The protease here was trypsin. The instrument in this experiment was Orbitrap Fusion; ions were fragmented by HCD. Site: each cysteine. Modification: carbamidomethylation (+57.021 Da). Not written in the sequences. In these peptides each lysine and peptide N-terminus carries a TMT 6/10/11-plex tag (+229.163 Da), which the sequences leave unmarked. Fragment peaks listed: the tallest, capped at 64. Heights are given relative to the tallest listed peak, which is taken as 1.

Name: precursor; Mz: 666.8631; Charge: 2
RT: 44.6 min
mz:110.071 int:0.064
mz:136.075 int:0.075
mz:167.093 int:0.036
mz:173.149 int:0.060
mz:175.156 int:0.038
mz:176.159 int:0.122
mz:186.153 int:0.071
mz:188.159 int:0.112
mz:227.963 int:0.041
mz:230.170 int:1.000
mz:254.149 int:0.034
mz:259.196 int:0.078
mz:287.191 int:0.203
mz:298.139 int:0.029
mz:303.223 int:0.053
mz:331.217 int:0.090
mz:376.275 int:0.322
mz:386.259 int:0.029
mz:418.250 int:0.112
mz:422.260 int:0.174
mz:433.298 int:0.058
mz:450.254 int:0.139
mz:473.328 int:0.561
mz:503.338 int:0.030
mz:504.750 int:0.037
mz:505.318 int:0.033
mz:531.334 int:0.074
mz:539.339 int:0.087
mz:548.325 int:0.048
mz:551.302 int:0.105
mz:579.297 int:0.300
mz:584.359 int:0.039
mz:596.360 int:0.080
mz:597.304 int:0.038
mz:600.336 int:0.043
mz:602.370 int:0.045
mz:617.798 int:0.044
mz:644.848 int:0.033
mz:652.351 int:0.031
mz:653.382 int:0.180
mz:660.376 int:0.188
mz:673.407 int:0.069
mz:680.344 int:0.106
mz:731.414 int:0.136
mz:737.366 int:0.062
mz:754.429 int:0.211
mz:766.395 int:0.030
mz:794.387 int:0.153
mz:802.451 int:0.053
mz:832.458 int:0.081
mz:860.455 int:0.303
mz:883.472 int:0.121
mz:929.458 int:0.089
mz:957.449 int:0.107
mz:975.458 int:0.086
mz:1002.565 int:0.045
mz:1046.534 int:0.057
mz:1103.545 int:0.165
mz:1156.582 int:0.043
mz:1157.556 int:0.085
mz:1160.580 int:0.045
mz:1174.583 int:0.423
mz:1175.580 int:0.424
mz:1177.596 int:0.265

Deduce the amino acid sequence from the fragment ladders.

With a charge of 2+, the precursor at m/z 666.8631 amounts to 1331.712 Da as a neutral molecule.

y ions read from the C-terminal end; the starting point is water plus a proton (19.018):
y1 376.275: +357.257 = K(+229.16)
y2 539.339: +163.064 = Y
y3 596.360: +57.021 = G
y4 653.382: +57.022 = G
y5 754.429: +101.047 = T
y6 883.472: +129.043 = E
y7 1046.534: +163.062 = Y
Last y ion to MH+: 286.18 = G with the terminal +229.16

b ladder (N-terminus first), start = proton (1.007):
b1 287.191: +286.184 = G with the terminal +229.16
b2 450.254: +163.063 = Y
b3 579.297: +129.043 = E
b4 680.344: +101.047 = T
b5 737.366: +57.022 = G
b6 794.387: +57.021 = G
b7 957.449: +163.062 = Y
From the last b ion to the whole peptide (MH+, less water): 357.26 = K(+229.16)

Peptide matched to the spectrum: GYETGGYK, computed mass 1331.713 Da.

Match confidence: 0.99
Peak identities: immonium Y at 136.075, whole tag at 230.170, a(1)+ at 259.196, b(1)+ at 287.191, y(1)+ at 376.275, a(2)+ at 422.260, b(2)+ at 450.254, y(2)+ at 539.339, a(3)+ at 551.302, b(3)+ at 579.297, y(3)+ at 596.360, a(4)+ at 652.351, y(4)+ at 653.382, b(4)+ at 680.344, b(5)+ at 737.366, y(5)+ at 754.429, a(6)+ at 766.395, b(6)+ at 794.387, y(6)+ at 883.472, a(7)+ at 929.458, b(7)+ at 957.449, y(7)+ at 1046.534